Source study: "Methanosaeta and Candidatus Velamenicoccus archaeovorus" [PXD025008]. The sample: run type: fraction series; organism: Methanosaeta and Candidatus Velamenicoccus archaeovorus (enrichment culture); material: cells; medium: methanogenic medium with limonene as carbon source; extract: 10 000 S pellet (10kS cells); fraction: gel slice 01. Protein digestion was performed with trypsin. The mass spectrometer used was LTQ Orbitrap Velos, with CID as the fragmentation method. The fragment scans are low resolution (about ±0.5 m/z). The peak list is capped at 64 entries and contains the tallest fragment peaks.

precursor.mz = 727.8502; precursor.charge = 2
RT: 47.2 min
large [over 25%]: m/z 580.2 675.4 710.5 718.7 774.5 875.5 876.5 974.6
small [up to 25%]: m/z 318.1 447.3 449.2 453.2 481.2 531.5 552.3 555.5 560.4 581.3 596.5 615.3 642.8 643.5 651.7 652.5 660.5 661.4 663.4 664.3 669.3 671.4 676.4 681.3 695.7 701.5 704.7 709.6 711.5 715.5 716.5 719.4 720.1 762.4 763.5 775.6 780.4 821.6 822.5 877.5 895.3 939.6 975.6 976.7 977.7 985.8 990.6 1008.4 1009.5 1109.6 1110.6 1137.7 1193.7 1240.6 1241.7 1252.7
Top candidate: MADYVTVDLNASR
Confidence: almost certain
Competing matches: n/a
Mods: none; Molecular formula: C61H99N17O22S; Calculated mass: 1453.6871 Da; Precursor mass error: -0.9 ppm; Bonds covered: 8 of 12; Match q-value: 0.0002; Measured neutral mass: 1453.686 Da; Stretches of unproven order: M1-D3, N10-A11, S12-R13
Peak annotations:
b3 318.1
y4 447.3
a4 453.2
b4 481.2
a5 552.3
y5 560.4
b5 580.2
b5 M+1 581.3
b6-H2O 663.4
y6 675.4
y6 M+1 676.4
b6 681.3
prec-H2O^2 718.7
b7-H2O 762.4
b7-H2O M+1 763.5
y7 774.5
y7 M+1 775.6
b7 780.4
y8 875.5
y8 M+1 876.5
y9 974.6
y9 M+1 975.6
b9-H2O 990.6
b9 1008.4
y10 1137.7
b11 1193.7